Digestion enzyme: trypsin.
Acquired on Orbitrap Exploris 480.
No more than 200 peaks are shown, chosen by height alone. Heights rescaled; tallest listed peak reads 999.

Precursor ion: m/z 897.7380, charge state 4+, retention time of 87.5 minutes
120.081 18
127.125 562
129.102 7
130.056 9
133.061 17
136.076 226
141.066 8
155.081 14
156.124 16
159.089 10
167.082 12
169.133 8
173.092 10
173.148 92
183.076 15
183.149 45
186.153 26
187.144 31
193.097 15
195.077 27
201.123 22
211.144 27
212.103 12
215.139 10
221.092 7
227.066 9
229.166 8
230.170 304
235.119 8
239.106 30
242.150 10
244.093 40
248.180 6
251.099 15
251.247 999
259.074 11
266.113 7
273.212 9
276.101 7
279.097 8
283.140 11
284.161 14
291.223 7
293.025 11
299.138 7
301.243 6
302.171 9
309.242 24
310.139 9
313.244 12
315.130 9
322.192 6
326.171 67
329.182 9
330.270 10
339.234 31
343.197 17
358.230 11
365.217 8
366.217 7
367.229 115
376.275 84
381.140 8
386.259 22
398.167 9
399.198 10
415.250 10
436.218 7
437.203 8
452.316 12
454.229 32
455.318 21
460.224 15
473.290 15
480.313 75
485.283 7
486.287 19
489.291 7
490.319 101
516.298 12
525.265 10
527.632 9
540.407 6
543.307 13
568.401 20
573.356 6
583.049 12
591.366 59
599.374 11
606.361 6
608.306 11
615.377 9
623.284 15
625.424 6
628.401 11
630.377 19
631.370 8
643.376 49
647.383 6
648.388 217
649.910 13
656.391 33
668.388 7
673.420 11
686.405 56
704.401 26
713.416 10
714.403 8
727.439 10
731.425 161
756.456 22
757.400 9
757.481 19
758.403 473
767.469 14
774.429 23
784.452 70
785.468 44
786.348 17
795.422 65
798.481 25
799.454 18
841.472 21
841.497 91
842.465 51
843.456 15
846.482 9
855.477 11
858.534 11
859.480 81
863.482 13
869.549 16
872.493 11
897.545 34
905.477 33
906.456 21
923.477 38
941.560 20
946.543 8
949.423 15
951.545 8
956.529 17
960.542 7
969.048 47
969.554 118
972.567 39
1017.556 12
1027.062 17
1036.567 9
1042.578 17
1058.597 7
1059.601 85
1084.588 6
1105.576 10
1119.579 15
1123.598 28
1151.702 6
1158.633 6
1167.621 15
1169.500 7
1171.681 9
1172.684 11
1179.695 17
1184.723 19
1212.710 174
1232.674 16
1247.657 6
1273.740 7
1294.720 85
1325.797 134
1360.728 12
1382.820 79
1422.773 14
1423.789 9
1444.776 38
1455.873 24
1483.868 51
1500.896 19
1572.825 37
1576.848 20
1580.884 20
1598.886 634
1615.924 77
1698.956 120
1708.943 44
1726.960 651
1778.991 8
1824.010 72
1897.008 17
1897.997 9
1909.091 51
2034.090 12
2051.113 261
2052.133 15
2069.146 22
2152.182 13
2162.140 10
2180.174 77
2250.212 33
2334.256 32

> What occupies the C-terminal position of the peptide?
Lysine, i.e. K.

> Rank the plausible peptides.
[TMT6plex]-HLYDPK[TMT6plex]LGTDQPLDQATISLQM[Oxidation]GTNK[TMT6plex], near certain

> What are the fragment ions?
b11 (1726.960), b10 (1598.886), reporter (127.125), b4 (758.403), cleaved tag (230.170), Imm-Y (136.076), y4 (648.388), b6 (1212.710), y5-CH4SO (731.425), b7 (1325.797), a11 (1698.956), b1 (367.229), y2 (490.319), internal PK[TMT6plex]LGTD (841.497), y8-CH4SO (1059.601), y1 (376.275), y6-CH4SO (859.480), b8 (1382.820), b15 (2180.174), b2 (480.313), b12 (1824.010), internal PLD (326.171), y5 (795.422), y3 (591.366), b9 (1483.868), b3 (643.376), b13^2+ (969.048), internal PL-CO (183.149), b11-H2O (1708.943), internal DQ (244.093), y7-CH4SO (972.567), y6 (923.477), y6-H2O (905.477), internal DQPL (454.229), b17-H2O (2334.256), internal TI-CO (187.144), a1 (339.234), y8 (1123.598), internal PL (211.144), a9 (1455.873), internal IS (201.123), internal PK[TMT6plex] (455.318), y6-NH3 (906.456), b10-H2O (1580.884), internal PK[TMT6plex]L (568.401), a6 (1184.723), y4-H2O (630.377), y2-NH3 (473.290), b17-H2O^2+ (1167.621), internal TIS-H2O (284.161), internal AT-H2O (155.081), a15 (2152.182), b14-H2O^2+ (1017.556), a2 (452.316), b14-H2O (2034.090), y9-CH4SO (1172.684), internal TI (215.139), internal LQ (242.150), internal AT (173.092), internal PLDQA (525.265), internal DQA (315.130), a3 (615.377), internal TIS (302.171), internal SLQ (329.182), y7 (1036.567), internal YD (279.097), internal QM[Oxidation] (276.101), b13-NH3^2+ (960.542), b3^2+ (322.192), y3-H2O (573.356), internal PK[TMT6plex]LG (625.424)

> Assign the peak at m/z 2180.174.
mz=2180.174; ion=b15; description=the first 15 residues (HLYDPKLGTDQPLDQ), charge 1+